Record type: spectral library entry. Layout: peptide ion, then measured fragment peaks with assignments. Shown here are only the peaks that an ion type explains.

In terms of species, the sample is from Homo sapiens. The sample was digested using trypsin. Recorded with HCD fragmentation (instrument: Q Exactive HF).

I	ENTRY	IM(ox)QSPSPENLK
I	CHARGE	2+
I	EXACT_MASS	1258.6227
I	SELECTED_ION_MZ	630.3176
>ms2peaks
999.505: 310 (y9), 982.482: 535 (y9-NH3)
871.452: 568 (y8), 784.418: 999 (y7)
687.367: 193 (y6), 638.312: 120 (int PSPENL)
600.335: 661 (y5), 598.315: 420 (precursor-CH4SO^2)
476.217: 124 (b4), 389.186: 174 (b3)
374.239: 129 (y3), 363.134: 130 (int M(ox)QS)
341.146: 126 (int PEN), 261.126: 799 (b2)
260.197: 101 (y2), 197.128: 416 (b2-CH4SO)
147.113: 540 (y1), 130.086: 245 (y1-NH3)
129.102: 933 (y1-H2O)
$$$$
How sure: high

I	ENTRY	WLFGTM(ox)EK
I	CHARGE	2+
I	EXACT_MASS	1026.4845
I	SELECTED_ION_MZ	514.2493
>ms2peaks
841.411: 234 (y7), 777.414: 233 (y7-CH4SO)
728.329: 535 (y6), 664.329: 695 (y6-CH4SO)
581.261: 256 (y5), 517.261: 167 (y5-CH4SO)
272.176: 999 (a2), 159.092: 845 (immonium W)
147.113: 462 (y1), 130.086: 234 (y1-NH3)
129.102: 493 (y1-H2O), 120.081: 852 (immonium F)
$$$$
How sure: high

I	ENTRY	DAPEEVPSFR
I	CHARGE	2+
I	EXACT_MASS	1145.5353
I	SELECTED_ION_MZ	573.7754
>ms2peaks
960.478: 281 (y8), 863.424: 639 (y7)
845.413: 68 (y7-H2O), 734.383: 759 (y6)
716.372: 42 (y6-H2O), 605.340: 371 (y5)
542.211: 25 (b5), 506.272: 999 (y4)
489.245: 100 (y4-NH3), 480.742: 513 (y8^2)
471.739: 59 (y8-H2O^2), 455.213: 146 (int PEEV)
409.218: 29 (y3), 356.145: 492 (int PEE)
322.187: 40 (y2), 266.113: 24 (b3-H2O)
259.092: 30 (int EE), 229.118: 32 (int EV)
227.102: 519 (int PE), 201.123: 72 (int EV-CO)
199.108: 373 (int PE-CO), 197.128: 28 (int VP)
187.071: 107 (b2), 185.092: 30 (int PS)
175.119: 177 (y1), 167.081: 48 (int PS-H2O)
159.076: 323 (a2), 158.092: 39 (y1-NH3)
120.081: 205 (immonium F)
$$$$
How sure: high